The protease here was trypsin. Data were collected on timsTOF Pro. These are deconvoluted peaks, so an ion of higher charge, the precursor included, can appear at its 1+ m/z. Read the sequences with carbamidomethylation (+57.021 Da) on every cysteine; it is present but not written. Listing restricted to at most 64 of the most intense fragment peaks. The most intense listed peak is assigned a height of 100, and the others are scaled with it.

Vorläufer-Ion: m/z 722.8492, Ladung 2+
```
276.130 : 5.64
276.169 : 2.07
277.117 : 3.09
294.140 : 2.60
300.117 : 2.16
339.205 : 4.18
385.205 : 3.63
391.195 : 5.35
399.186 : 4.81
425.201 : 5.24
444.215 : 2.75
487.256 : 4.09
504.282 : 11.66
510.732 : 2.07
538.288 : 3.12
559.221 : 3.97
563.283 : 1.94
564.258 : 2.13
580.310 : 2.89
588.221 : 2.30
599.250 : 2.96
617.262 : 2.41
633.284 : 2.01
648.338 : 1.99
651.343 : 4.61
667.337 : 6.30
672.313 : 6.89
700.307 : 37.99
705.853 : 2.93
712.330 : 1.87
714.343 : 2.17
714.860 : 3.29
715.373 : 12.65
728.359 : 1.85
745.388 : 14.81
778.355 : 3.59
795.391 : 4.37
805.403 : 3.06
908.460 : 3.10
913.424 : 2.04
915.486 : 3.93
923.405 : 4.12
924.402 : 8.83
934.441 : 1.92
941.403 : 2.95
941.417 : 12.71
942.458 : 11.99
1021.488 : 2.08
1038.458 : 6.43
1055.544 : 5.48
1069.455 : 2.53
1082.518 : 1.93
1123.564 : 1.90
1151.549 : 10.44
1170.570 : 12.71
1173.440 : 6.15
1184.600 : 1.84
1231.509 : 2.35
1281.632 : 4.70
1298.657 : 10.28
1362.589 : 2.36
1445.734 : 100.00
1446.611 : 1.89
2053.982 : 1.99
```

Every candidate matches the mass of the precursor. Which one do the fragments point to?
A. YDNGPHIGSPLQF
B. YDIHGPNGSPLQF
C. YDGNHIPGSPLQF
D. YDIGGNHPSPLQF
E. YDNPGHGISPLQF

YDGNHIPGSPLQF, candidate C.

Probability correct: 99%
Assigned peaks:
* 700.307 = b6
* 745.388 = y7
* 941.417 = b9
* 504.282 = y4
* 1151.549 = b11
* 924.402 = b9-NH3
* 672.313 = a6
* 1038.458 = b10
* 399.186 = b7^2
* 1281.632 = y12
* 339.205 = int(PLQ)
* 923.405 = b9-H2O
* 487.256 = y4-NH3
* 277.117 = y2-NH3
* 580.310 = int(PGSPLQ)
* 294.140 = y2
* 714.343 = precursor-NH3^2
* 510.732 = b10-H2O^2
* 648.338 = y6
* 728.359 = y7-NH3